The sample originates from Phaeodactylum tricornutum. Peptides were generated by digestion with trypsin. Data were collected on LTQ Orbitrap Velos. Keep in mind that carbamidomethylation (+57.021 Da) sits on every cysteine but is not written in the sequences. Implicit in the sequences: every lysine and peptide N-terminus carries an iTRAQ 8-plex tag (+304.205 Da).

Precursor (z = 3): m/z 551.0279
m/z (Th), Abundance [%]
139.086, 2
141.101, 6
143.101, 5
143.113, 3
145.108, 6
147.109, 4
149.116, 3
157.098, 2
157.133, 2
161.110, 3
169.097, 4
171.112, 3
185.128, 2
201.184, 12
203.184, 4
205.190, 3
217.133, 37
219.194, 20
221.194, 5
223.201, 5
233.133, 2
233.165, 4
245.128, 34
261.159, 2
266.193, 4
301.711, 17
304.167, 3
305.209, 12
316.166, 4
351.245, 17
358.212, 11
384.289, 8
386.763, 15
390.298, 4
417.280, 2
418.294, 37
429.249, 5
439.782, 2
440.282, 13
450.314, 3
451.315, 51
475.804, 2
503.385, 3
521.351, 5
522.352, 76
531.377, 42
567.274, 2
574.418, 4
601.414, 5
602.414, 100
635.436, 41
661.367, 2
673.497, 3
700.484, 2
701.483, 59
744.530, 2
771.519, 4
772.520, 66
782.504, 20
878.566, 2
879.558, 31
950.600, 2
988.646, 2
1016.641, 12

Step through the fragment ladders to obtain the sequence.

Neutral precursor mass: 1650.062 Da, from m/z 551.0279 at charge 3+.

The y ions, taken from the C-terminus, build up from water plus a proton (19.018):
y1 451.315: +432.297 = K(+304.21)
y2 522.352: +71.037 = A
y3 635.436: +113.084 = L/I
y4 782.504: +147.068 = F
y5 879.558: +97.054 = P
y6 950.600: +71.042 = A
MH+ exceeds the last y ion by 700.47, corresponding to an unresolved gap

With a proton (1.007) as the starting point, the b ladder from the N-terminus reads:
b1 418.294: +417.287 = L/I with the terminal +304.21
b2 531.377: +113.083 = L/I
b3 602.414: +71.037 = A
b4 701.483: +99.069 = V
b5 772.520: +71.037 = A
b7 1016.641: +244.121 = a gap, perhaps F + P, or L/I + M
Last b ion to whole peptide (MH+, less water): 616.42 = an unresolved gap

Peptide matched to the spectrum: LIAVAPFLAK, computed mass 1650.069 Da. The ladders do not distinguish L from I.

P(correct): 99%
Ions assigned:
141.101  AP-CO internal
157.133  IA-CO internal
169.097  AP internal
171.112  AV internal
185.128  IA internal
217.133  PF-CO internal
233.165  FL-CO internal
245.128  PF internal
261.159  FL internal
305.209  cleaved tag
316.166  APF internal
358.212  PFL internal
390.298  a1
418.294  b1
429.249  APFL internal
440.282  y5^2+
451.315  y1
475.804  y6^2+
503.385  a2
522.352  y2
531.377  b2
574.418  a3
602.414  b3
635.436  y3
701.483  b4
744.530  a5
772.520  b5
782.504  y4
879.558  y5
950.600  y6
988.646  a7
1016.641  b7